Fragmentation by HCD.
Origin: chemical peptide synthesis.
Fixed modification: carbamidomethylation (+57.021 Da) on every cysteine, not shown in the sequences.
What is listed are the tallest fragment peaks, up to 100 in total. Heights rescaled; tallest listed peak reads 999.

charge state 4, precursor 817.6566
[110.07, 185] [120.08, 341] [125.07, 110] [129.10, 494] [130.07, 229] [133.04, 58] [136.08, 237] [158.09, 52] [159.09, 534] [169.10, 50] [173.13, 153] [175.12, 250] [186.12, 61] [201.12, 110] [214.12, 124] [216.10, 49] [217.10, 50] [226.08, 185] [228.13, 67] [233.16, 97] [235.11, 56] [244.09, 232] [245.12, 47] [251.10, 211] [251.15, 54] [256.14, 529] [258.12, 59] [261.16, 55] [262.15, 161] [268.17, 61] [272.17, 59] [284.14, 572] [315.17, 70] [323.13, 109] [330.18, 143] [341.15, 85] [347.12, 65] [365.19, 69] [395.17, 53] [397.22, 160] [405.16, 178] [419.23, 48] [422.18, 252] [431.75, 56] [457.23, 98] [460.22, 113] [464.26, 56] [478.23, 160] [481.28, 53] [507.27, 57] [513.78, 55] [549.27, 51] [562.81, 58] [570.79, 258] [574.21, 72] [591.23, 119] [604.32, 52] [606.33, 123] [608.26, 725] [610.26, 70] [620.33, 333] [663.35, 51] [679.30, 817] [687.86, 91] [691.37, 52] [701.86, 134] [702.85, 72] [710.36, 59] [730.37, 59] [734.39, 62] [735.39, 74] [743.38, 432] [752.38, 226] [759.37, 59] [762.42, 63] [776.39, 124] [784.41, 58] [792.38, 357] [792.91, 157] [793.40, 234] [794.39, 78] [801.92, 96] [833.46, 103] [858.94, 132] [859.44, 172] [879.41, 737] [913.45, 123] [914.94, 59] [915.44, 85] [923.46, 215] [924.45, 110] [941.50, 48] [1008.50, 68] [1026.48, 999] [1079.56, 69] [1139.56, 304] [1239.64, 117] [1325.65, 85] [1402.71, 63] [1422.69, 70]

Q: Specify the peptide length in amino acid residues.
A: The peptide has 27 residues.

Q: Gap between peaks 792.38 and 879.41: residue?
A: gap=87.03; residue=serine (S); residue mass=87.03

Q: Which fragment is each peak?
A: 110.07 = imm(H) | 120.08 = imm(F) | 133.04 = imm(C(cam)) | 136.08 = imm(Y) | 158.09 = y(1)-NH3+ | 159.09 = imm(W) | 173.13 = internal TV-CO | 175.12 = y(1)+ | 186.12 = internal NV-CO | 201.12 = internal TV | 214.12 = internal NV | 216.10 = internal NE-CO | 217.10 = internal FS-H2O | 226.08 = internal NE-H2O | 228.13 = internal NI | 233.16 = internal LF-CO | 235.11 = internal FS | 244.09 = internal NE | 245.12 = y(2)-NH3+ | 251.10 = a(2)+ | 251.15 = internal IH | 256.14 = internal PW-CO | 258.12 = internal AW | 261.16 = internal LF | 262.15 = y(2)+ | 284.14 = internal PW | 315.17 = internal TVN | 323.13 = internal NEP-H2O | 341.15 = internal NEP | 347.12 = internal WC | 365.19 = internal NIH | 397.22 = internal PWL | 405.16 = y(3)-NH3+ | 419.23 = internal FSLA | 422.18 = y(3)+ | 457.23 = b(8)++ | 460.22 = b(4)-H2O+ | 464.26 = internal HINV | 478.23 = b(4)+ | 513.78 = b(9)++ | 549.27 = b(5)+ | 570.79 = b(10)++ | 591.23 = y(4)-NH3+ | 608.26 = y(4)+ | 620.33 = b(11)++ | 679.30 = y(5)+ | 701.86 = b(12)++ | 702.85 = y(11)-H2O++ | 710.36 = b(18)+++ | 743.38 = b(13)-H2O++ | 752.38 = b(13)++ | 759.37 = b(7)-NH3+ | 776.39 = b(7)+ | 792.38 = y(6)+ | 792.91 = b(14)-H2O++ | 793.40 = b(14)-NH3++ | 801.92 = b(14)++ | 858.94 = b(15)++ | 859.44 = b(15)++ isotope | 879.41 = y(7)+ | 913.45 = b(8)+ | 914.94 = b(16)-NH3++ | 915.44 = b(16)-NH3++ isotope | 923.46 = b(16)++ | 924.45 = y(15)-H2O++ | 1026.48 = y(8)+ | 1139.56 = y(9)+ | 1239.64 = b(11)+ | 1325.65 = y(10)+ | 1402.71 = b(12)+ | 1422.69 = y(11)+

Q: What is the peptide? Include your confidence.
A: DYKAANIHINVYTVNEPWLFSLAWCSR, probability 0.99

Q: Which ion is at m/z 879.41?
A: The identity of the m/z 879.41 peak is y(7)+: the last 7 residues (SLAWCSR), charge 1+.

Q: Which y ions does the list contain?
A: y1, y2, y3, y4, y5, y6, y7, y8, y9, y10 and y11.

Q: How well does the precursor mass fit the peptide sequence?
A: The calculated m/z equals 817.6566; accordingly, the error equals 0.0 ppm.

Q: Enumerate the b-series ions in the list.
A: b4, b5, b7, b8, b9, b10, b11, b12, b13, b14, b15, b16 and b18.